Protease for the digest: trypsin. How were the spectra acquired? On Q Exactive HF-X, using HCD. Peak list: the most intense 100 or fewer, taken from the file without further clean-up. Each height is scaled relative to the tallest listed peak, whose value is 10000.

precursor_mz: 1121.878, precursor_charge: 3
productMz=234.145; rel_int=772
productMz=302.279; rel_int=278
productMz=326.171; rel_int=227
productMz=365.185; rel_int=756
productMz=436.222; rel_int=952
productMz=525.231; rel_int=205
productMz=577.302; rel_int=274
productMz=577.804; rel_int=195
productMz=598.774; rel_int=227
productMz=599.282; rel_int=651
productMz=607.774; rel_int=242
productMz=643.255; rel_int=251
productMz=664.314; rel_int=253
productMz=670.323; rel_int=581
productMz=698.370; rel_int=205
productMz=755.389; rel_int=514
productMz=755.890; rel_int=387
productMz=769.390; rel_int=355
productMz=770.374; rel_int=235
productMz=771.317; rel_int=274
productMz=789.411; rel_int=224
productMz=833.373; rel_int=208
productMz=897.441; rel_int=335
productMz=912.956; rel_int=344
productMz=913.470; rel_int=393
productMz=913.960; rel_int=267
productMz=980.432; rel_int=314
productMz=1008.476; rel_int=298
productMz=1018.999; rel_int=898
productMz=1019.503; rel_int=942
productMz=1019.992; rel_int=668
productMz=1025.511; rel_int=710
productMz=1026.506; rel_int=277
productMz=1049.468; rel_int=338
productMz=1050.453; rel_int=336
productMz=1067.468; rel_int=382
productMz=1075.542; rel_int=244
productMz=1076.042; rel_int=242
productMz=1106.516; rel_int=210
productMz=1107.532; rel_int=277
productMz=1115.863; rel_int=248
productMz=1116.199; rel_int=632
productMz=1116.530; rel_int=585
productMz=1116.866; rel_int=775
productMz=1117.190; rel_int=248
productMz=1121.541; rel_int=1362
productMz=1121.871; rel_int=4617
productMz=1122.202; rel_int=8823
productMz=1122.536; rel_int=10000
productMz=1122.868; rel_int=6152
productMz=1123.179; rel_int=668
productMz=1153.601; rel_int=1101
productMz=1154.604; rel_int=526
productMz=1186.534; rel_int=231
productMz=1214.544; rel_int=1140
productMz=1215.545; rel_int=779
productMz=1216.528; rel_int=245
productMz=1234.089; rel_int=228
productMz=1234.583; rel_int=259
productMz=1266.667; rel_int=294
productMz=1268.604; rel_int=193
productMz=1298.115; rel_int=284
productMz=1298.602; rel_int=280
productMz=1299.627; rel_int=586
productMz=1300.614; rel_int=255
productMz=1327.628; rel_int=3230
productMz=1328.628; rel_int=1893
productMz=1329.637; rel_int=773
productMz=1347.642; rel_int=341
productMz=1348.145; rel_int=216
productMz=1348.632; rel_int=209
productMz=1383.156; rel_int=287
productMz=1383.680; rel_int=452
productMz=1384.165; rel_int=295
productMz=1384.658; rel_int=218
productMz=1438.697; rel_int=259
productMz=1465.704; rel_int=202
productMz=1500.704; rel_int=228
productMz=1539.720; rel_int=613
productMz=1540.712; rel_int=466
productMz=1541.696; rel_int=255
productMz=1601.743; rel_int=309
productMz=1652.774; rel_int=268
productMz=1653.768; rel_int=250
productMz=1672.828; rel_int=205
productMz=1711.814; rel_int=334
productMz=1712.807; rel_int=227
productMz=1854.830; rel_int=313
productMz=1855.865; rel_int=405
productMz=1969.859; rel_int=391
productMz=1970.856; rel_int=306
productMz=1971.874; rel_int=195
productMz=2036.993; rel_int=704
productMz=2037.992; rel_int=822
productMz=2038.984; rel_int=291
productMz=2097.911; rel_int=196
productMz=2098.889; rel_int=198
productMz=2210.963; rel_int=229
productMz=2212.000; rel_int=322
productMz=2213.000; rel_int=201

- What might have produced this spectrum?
  MRVTQGC[+57.0215]FSFLPDLSDDQIKQQVAYAMSK [99%]

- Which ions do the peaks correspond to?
  234.145,y2
326.171,internal-LPD
365.185,y3
436.222,y4
525.231,b9-H2O(2+)
577.302,y10(2+)
577.804,y10(2+)+i
598.774,b10-H2O(2+)
599.282,y5
607.774,b10(2+)
643.255,internal-PDLSDD
664.314,b11(2+)
670.323,y6
755.389,y13(2+)
755.890,y13(2+)+i
769.390,y7
833.373,b7
897.441,y8
912.956,y16(2+)
980.432,b8
1008.476,y9-NH3
1018.999,y18(2+)
1019.503,y18(2+)+i
1025.511,y9
1026.506,y9+i
1049.468,b18(2+)
1050.453,b9-NH3
1067.468,b9
1075.542,y19(2+)
1076.042,y19(2+)+i
1115.863,parent-H2O(3+)
1116.199,parent-NH3(3+)
1116.530,parent-NH3(3+)+i
1116.866,parent-NH3(3+)+2i
1121.871,parent(3+)
1122.202,parent(3+)+i
1122.536,parent(3+)+2i
1122.868,parent(3+)+3i
1153.601,y10
1154.604,y10+i
1214.544,b10
1215.545,b10+i
1234.089,b21(2+)
1234.583,b21(2+)+i
1266.667,y11
1298.115,b22(2+)
1299.627,a11
1327.628,b11
1328.628,b11+i
1329.637,b11+2i
1347.642,b23(2+)
1348.145,b23(2+)+i
1383.156,b24(2+)
1438.697,y25(2+)
1539.720,b13
1540.712,b13+i
1652.774,b14
1653.768,b14+i
1711.814,y15
1712.807,y15+i
1854.830,b16
1969.859,b17
1970.856,b17+i
1971.874,b17+2i
2036.993,y18
2037.992,y18+i
2038.984,y18+2i
2097.911,b18

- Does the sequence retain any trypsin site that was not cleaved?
  2: after R2 and K20.

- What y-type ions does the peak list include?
  y2, y3, y4, y5, y6, y7, y8, y9, y10, y11, y13, y15, y16, y18, y19 and y25.

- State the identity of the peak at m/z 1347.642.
  For m/z 1347.642, the assignment is b23(2+): the first 23 residues (MRVTQGCFSFLPDLSDDQIKQQV), charge 2+.

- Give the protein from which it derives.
  Multifunctional fusion protein (rbcS, D1J7D7), residues 1 to 29.